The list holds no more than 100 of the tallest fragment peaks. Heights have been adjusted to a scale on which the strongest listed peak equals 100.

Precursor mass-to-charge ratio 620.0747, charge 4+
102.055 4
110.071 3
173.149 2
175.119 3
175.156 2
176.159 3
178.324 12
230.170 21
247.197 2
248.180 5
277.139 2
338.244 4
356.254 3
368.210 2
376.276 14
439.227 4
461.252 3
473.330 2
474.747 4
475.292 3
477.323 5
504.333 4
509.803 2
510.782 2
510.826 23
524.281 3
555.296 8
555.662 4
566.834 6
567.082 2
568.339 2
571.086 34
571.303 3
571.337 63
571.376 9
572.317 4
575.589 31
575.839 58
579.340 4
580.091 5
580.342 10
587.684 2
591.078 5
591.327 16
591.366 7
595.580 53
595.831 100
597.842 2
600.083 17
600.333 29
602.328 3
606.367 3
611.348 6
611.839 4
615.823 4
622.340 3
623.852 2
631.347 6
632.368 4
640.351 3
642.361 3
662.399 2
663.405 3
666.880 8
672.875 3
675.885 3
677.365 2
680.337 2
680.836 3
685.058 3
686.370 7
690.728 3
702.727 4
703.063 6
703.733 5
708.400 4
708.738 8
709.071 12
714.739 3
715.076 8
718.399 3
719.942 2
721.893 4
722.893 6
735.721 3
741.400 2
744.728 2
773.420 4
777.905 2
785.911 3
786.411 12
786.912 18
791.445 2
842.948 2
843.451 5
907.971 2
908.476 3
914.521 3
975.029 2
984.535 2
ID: [TMT6plex]-S[Phospho]RPLNAVS[Phospho]QDGK[TMT6plex]ETK[TMT6plex], 99%
Modified residues: a TMT 6/10/11-plex tag on the N-terminus, phosphorylation on S1, phosphorylation on S8, a TMT 6/10/11-plex tag on K12 and a TMT 6/10/11-plex tag on K15
Formula: C91[13C]12H178N25[15N]3O37P2
Bond coverage: 10 of 14
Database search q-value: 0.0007
Precursor neutral mass: 2476.270 Da
Residues the ladder does not order: S1-R2, P3-N5, G11-K12
Interpreted peaks: 595.831 [precursor-H3PO4++++ isotope], 595.580 [precursor-H3PO4++++], 510.826 [y5++], 230.170 [tag ion], 376.276 [y1+], 666.880 [y8-H3PO4++], 477.323 [y2+], 615.823 [precursor-NH3++++], 632.368 [y7++], 439.227 [b5++], 102.055 [immonium E], 474.747 [b6++], 606.367 [y3+], 524.281 [b7++], 680.836 [b10-H3PO4++ isotope], 475.292 [b7-H3PO4++], 568.339 [y6++], 623.852 [y7-NH3++], 277.139 [b2++], 680.337 [b10-H3PO4++]

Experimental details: Sample from Mus musculus. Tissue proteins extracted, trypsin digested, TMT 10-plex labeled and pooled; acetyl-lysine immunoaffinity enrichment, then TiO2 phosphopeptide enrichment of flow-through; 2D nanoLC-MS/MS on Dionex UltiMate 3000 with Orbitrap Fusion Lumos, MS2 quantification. Experimental condition: strain: C57BL/6J; material: quadriceps muscle; extract: TiO2 phosphopeptide enrichment (acetyl-lysine flow-through); sex: female; mixed groups: young, aged, aged + Corylin, pooled reference. Enzyme: trypsin. Note that the instrument was Orbitrap Fusion Lumos.